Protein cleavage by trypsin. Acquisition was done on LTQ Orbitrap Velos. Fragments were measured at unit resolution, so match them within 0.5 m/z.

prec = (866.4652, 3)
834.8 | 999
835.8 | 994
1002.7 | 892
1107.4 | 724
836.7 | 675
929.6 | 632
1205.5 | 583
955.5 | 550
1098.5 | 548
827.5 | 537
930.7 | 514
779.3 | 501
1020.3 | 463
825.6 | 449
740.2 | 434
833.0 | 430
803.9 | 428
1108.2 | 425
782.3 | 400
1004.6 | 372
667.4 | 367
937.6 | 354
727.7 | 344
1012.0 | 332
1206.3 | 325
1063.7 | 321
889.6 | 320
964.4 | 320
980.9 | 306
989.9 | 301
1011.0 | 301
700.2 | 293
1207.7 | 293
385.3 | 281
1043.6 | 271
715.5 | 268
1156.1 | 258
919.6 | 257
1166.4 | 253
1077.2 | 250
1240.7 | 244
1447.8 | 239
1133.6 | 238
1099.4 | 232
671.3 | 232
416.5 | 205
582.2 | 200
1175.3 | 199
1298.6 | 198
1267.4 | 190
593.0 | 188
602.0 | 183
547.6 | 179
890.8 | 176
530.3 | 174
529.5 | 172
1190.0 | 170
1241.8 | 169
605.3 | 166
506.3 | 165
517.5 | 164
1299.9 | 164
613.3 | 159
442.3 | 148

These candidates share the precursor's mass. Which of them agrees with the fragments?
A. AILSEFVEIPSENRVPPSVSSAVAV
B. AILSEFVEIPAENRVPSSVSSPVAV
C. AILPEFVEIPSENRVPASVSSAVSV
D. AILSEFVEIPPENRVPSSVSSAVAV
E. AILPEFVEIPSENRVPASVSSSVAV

B; AILSEFVEIPAENRVPSSVSSPVAV.

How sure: 0.99
Peak identities: {"385.3": "y4 or b4", "593.0": "y12 2+", "834.8": "b15 2+", "889.6": "b8", "890.8": "b8 iso1", "919.6": "y18 2+", "929.6": "y10", "1002.7": "b9", "1020.3": "b19 2+", "1063.7": "b20 2+", "1107.4": "y21 2+ or b21 2+", "1156.1": "b22 2+", "1205.5": "b23 2+", "1240.7": "b24 2+", "1298.6": "y13", "1299.9": "b12"}